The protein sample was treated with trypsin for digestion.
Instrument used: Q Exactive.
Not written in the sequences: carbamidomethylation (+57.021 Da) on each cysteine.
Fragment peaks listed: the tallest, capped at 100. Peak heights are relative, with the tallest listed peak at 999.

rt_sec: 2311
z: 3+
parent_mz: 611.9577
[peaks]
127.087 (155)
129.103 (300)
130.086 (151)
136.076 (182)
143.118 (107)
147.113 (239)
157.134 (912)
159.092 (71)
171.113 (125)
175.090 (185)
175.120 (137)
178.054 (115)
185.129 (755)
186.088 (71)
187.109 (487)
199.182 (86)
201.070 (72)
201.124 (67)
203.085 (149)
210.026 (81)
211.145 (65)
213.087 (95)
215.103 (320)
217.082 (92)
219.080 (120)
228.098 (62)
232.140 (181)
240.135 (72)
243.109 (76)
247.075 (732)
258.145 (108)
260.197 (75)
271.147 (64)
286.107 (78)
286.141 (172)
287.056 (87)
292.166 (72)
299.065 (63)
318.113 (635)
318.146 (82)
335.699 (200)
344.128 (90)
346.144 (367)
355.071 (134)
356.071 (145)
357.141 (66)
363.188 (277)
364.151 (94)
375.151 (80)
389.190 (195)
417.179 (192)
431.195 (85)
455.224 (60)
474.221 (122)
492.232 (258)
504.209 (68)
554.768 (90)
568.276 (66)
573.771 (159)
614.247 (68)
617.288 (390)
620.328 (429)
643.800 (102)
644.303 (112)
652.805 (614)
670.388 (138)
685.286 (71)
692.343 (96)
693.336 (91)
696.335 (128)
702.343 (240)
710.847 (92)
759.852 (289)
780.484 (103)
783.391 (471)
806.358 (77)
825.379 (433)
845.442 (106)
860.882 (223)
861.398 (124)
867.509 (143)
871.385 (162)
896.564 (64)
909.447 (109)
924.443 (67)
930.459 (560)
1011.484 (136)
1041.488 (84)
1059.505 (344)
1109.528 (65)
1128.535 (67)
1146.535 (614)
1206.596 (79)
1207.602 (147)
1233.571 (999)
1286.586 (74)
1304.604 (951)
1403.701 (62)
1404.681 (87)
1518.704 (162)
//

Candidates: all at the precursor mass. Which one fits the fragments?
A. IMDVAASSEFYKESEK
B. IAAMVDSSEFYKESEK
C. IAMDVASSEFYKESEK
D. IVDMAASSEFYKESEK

C = IAMDVASSEFYKESEK.

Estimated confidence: secure, 99%
Fragment annotation: 129.103 = y1-H2O, 130.086 = y1-NH3, 136.076 = Y immonium, 143.118 = int. VA-CO, 147.113 = y1, 157.134 = a2, 171.113 = int. VA, 175.090 = int. AM-CO, 185.129 = b2, 187.109 = int. DV-CO, 203.085 = int. AM, 215.103 = int. DV, 217.082 = int. SE, 219.080 = int. MD-CO, 247.075 = int. MD, 258.145 = y2-H2O, 286.141 = int. DVA, 292.166 = int. YK, 318.113 = int. AMD, 346.144 = int. MDV, 363.188 = y3, 364.151 = int. SEF, 375.151 = int. ASSE, 417.179 = int. AMDV, 431.195 = b4, 474.221 = y4-H2O, 492.232 = y4, 568.276 = int. EFYK, 573.771 = y9++, 617.288 = y10++, 620.328 = y5, 643.800 = y11-H2O++, 644.303 = y11-H2O++ isotope, 652.805 = y11++, 693.336 = y12-H2O++, 702.343 = y12++, 759.852 = y13++, 783.391 = y6, 825.379 = y14++, 860.882 = y15++, 930.459 = y7, 1041.488 = y8-H2O, 1059.505 = y8, 1128.535 = y9-H2O, 1146.535 = y9, 1233.571 = y10, 1286.586 = y11-H2O, 1304.604 = y11, 1518.704 = y13